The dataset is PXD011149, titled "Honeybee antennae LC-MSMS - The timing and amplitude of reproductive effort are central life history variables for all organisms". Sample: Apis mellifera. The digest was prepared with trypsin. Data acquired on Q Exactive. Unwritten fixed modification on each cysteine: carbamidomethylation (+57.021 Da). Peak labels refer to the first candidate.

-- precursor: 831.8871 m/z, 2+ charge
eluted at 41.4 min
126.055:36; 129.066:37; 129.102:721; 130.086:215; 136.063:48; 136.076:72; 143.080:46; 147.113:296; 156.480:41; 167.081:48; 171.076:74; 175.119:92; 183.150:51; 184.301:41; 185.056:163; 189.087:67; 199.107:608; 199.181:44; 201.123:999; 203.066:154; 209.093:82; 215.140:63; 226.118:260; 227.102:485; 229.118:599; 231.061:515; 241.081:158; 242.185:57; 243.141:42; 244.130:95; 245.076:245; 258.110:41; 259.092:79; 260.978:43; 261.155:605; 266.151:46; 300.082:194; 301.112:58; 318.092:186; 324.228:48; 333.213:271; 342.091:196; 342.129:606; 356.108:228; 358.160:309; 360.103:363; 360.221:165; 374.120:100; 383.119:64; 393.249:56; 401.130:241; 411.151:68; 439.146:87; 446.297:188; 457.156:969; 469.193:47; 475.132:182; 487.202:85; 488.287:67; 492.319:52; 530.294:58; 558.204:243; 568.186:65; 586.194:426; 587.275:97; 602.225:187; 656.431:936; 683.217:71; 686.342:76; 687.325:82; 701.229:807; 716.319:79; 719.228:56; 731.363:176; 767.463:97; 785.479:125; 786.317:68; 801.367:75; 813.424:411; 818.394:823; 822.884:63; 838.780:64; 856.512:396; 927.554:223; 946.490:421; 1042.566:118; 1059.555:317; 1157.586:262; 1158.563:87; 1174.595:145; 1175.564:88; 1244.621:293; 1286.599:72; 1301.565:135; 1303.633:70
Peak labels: 147.113 y_1 +K, 333.213 y_3 +SV, 446.297 y_4 +L, 656.431 y_6 +PL, 785.479 y_7 +E, 856.512 y_8 +A, 927.554 y_9 +A, 1042.566 y_10 +D, 1157.586 y_11 +D, 1244.621 y_12 +S, 231.061 b_2 +DD, 318.092 b_3 +S, 129.102 y_1-H2O, 130.086 y_1-NH3, 767.463 y_7-H2O, 300.082 b_3-H2O, 401.130 b_4-H2O, 203.066 a_2, 822.884 precursor-H2O++, 258.110 DAA internal, 324.228 PLL internal
Best candidate: DDSTSDDAAEPLLSVK
Reliability: secure
Matched intensity: 28%
Backbone bonds with an ion: 12 of 15
Observed mass: 1661.760 Da
Residues the ladder does not order: P11-L12, S14-V15
Likely interfering peptide: DLEEDLKSGANEVNK [z=2] - 229.118 b_2, 261.155 y_2, 358.160 b_3, 360.221 y_3, 487.202 b_4, 602.225 b_5, 731.363 y_7, 818.394 y_8, 946.490 y_9